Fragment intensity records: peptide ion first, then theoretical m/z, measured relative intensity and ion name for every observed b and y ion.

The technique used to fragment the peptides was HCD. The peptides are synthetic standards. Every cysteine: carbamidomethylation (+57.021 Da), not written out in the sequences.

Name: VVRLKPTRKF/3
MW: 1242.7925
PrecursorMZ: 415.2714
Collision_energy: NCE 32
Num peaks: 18
166.0863 6 y1+
199.1441 5 b2+
294.1812 2 y2+
298.7158 5 b5++
324.6950 39 y5++
347.2421 5 b6++
355.2452 21 b3+
450.2823 5 y3+
468.3293 8 b4+
475.8165 3 b8++
523.3351 13 y8++
539.8640 8 b9++
551.3300 26 y4+
572.8693 54 y9++
596.4243 40 b5+
648.3828 100 y5+
776.4777 3 y6+
889.5618 2 y7+

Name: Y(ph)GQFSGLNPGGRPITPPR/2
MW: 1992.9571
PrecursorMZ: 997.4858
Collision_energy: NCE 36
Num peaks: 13
175.1190 55 y1+
272.1717 13 y2+
369.2245 100 y3+
429.1170 13 b3+
470.2722 31 y4+
524.3065 94 y10++
576.1854 14 b4+
581.3280 52 y11++
666.3807 37 y13++
680.4090 79 y6+
709.8968 35 y14++
783.4310 14 y15++
1047.6058 37 y10+

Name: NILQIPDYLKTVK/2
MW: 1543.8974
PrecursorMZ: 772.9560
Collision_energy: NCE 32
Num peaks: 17
147.1128 4 y1+
228.1343 52 b2+
341.2183 30 b3+
347.2289 4 y3+
469.2769 22 b4+
475.3239 7 y4+
482.2791 3 y8++
538.8212 1 y9++
582.3610 7 b5+
588.4079 3 y5+
659.3925 7 y11++
751.4713 11 y6+
866.4982 2 y7+
963.5510 100 y8+
1076.6350 30 y9+
1204.6936 16 y10+
1317.7777 19 y11+

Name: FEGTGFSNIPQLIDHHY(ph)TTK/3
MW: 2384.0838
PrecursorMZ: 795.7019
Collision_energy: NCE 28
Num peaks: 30
147.1128 2 y1+
248.1605 1 y2+
277.1183 70 b2+
334.1397 22 b3+
349.2082 5 y3+
433.6815 7 y6++
435.1874 9 b4+
491.1949 2 y7++
492.2089 3 b5+
547.7369 1 y8++
592.2378 6 y4+
604.2790 2 y9++
639.2773 3 b6+
716.8347 100 y11++
729.2968 7 y5+
773.3767 18 y12++
830.3981 19 y13++
840.3522 1 b8+
866.3557 17 y6+
873.9142 70 y14++
947.4484 25 y15++
953.4363 4 b9+
975.9591 64 y16++
981.3826 16 y7+
1026.4829 19 y17++
1054.9937 90 y18++
1094.4667 9 y8+
1119.5150 8 y19++
1207.5507 5 y9+
1432.6621 50 y11+

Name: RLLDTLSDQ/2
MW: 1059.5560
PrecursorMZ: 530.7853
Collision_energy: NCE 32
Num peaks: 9
147.0764 100 y1+
262.1034 54 y2+
349.1354 16 y3+
383.2765 15 b3+
498.3035 59 b4+
599.3511 72 b5+
712.4352 69 b6+
799.4672 65 b7+
914.4942 98 b8+

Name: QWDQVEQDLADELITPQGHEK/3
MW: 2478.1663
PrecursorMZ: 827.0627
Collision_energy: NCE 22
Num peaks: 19
315.1452 12 b2+
348.1772 6 y6++
398.7010 19 y7++
430.1721 12 b3+
657.2991 12 b5+
669.3384 6 y12++
695.3471 38 y6+
725.8804 6 y13++
783.3939 12 y14++
786.3417 12 b6+
796.3948 44 y7+
847.4232 25 y15++
909.4789 31 y8+
911.9445 100 y16++
961.4787 44 y17++
1022.5629 6 y9+
1025.5081 12 y18++
1029.4272 6 b8+
1083.0215 38 y19++